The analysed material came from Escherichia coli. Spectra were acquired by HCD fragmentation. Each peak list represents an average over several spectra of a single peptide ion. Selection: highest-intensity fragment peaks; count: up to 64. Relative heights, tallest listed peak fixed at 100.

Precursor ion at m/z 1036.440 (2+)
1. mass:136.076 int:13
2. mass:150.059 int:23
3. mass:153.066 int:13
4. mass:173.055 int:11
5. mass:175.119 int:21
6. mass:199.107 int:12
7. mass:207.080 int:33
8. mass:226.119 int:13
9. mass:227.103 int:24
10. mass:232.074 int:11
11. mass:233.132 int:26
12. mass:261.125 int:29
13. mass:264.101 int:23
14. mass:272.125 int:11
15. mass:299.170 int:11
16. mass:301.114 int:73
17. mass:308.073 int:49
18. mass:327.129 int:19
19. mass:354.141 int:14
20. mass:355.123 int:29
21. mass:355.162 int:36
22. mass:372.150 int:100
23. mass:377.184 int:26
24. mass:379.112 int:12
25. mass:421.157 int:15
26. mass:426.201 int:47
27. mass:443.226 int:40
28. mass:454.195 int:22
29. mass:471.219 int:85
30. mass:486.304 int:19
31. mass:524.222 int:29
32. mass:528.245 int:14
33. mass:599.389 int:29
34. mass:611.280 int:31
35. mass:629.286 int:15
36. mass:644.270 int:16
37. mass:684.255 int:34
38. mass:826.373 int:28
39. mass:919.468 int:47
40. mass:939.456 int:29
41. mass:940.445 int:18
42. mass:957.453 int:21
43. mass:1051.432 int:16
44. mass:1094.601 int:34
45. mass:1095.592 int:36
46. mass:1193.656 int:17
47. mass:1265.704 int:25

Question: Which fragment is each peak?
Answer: y1 +M = 150.059 | y2 +G = 207.080 | y3 +G = 264.101 | y4 +L = 377.184 | y5 +M(+15.99) = 524.222 | y6 +C(+57.02) = 684.255 | b2 +N(+0.98)G = 173.055 | b3 +Q = 301.114 | b4 +A = 372.150 | b5 +V = 471.219 | b6 +G = 528.245 | b7 +T = 629.286 | b10 +NTI = 957.453 | b4-18 = 354.141 | b4-17 = 355.123 | b5-17 = 454.195 | b7-18 = 611.280 | b9-18 = 826.373 | b10-18 = 939.456 | b10-17 = 940.445 | a5 = 443.226 | internal-AC(+57.02) = 232.074 | internal-M(+15.99)L-28 = 233.132 | internal-M(+15.99)L = 261.125 | internal-QAV = 299.170 | internal-C(+57.02)M(+15.99) = 308.073 | internal-AC(+57.02)M(+15.99) = 379.112 | internal-C(+57.02)M(+15.99)L = 421.157

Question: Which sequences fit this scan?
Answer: {"N(+0.98)GQAVGTNTIGSSEAC(+57.02)M(+15.99)LGGM": 0.99}

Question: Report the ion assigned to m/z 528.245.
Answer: Peak at m/z 528.245, assigned b6: the first 6 residues (NGQAVG), charge 1+.